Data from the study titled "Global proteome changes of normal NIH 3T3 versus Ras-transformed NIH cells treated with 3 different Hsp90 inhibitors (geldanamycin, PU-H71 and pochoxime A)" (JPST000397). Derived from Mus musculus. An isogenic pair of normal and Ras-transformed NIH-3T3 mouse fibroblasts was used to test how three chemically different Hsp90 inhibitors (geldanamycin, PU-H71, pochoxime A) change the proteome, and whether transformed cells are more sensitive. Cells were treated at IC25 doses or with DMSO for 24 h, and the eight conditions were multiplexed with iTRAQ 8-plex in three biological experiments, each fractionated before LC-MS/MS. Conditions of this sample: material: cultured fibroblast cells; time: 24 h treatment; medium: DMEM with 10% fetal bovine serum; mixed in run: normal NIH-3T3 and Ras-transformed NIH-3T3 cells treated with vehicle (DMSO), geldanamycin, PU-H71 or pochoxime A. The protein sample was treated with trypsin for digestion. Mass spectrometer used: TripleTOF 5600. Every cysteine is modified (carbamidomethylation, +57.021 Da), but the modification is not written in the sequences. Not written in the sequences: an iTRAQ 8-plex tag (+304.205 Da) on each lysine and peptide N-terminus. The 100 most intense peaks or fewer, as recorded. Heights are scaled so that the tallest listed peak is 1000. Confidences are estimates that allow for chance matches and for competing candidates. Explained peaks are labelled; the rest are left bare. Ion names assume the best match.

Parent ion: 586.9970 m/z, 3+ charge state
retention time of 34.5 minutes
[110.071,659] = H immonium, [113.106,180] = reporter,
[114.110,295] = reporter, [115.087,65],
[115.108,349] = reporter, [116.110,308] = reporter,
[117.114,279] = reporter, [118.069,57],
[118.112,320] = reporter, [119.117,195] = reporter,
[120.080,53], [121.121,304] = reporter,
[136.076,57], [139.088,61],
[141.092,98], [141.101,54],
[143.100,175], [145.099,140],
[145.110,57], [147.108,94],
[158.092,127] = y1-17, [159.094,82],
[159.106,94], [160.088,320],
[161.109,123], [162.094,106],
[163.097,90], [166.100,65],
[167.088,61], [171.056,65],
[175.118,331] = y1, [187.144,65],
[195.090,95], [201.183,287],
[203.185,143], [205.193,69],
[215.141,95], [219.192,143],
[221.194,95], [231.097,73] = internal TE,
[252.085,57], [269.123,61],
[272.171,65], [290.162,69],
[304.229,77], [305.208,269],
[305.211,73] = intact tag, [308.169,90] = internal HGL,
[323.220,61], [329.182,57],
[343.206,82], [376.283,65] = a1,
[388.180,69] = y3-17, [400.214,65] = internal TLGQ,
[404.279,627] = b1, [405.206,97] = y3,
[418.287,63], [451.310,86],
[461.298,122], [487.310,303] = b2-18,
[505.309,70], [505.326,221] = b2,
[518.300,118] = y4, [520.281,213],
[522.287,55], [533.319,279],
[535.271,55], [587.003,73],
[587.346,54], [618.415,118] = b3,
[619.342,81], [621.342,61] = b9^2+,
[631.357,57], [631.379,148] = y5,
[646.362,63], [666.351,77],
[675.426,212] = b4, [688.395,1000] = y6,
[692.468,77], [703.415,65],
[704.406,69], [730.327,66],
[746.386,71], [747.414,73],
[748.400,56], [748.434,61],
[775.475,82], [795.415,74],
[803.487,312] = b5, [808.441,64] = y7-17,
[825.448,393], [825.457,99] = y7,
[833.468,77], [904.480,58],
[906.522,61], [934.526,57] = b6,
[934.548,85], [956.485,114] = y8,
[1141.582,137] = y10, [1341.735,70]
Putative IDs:
#1 VTLGQMHGLLTER: almost certain, 99%
PTMs: only the fixed ones
Protein's organism: Mus musculus
Precursor neutral mass: 1757.969 Da
Residues whose order the peaks leave open: T11-E12